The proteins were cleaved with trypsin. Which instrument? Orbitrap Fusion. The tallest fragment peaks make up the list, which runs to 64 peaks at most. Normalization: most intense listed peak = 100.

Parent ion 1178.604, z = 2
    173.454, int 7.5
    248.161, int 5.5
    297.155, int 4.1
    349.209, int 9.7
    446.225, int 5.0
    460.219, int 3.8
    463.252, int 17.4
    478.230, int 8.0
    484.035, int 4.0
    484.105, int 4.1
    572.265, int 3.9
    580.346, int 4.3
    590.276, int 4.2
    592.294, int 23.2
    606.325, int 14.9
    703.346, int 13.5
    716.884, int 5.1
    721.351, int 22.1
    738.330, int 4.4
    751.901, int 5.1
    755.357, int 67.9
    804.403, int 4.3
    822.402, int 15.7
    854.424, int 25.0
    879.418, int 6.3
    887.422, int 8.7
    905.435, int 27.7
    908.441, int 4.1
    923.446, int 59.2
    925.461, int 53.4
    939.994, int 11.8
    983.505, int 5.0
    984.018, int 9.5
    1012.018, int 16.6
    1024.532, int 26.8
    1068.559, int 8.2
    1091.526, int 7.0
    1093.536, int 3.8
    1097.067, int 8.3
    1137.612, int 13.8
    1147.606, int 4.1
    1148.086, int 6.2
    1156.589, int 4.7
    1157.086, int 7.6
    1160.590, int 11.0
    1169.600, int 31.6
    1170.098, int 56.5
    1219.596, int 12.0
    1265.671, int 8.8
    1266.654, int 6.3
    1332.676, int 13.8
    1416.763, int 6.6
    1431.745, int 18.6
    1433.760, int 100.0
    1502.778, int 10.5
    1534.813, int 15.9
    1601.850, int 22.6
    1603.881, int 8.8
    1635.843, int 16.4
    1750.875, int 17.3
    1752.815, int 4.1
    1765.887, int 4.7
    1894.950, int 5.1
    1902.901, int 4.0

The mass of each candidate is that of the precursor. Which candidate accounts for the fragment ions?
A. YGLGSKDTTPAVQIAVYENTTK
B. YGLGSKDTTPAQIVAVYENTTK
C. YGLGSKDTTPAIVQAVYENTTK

Option B. Totals of matched b and y ions: 27 for A, 31 for B and 27 for C.

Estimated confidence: 0.99
Identified fragments: 248.161 [y2]; 349.209 [y3]; 463.252 [y4]; 592.294 [y5]; 755.357 [y6]; 854.424 [y7]; 925.461 [y8]; 1024.532 [y9]; 1137.612 [y10]; 1265.671 [y11]; 1433.760 [y13]; 1534.813 [y14]; 1635.843 [y15]; 1750.875 [y16]; 939.994 [y17²⁺]; 983.505 [y18²⁺]; 1012.018 [y19²⁺]; 1068.559 [y20²⁺]; 1097.067 [y21²⁺]; 478.230 [b5]; 606.325 [b6]; 721.351 [b7]; 822.402 [b8]; 923.446 [b9]; 1091.526 [b11]; 1219.596 [b12]; 1332.676 [b13]; 1431.745 [b14]; 1502.778 [b15]; 751.901 [b15²⁺]; 1601.850 [b16]; 446.225 [y4-NH3]; 738.330 [y6-NH3]; 908.441 [y8-NH3]; 460.219 [b5-H2O]; 703.346 [b7-H2O]; 905.435 [b9-H2O]; 1169.600 [prec-H2O²⁺]; 1170.098 [prec-NH3²⁺]; 297.155 [int(PAQ)]; 580.346 [int(PAQIVA)]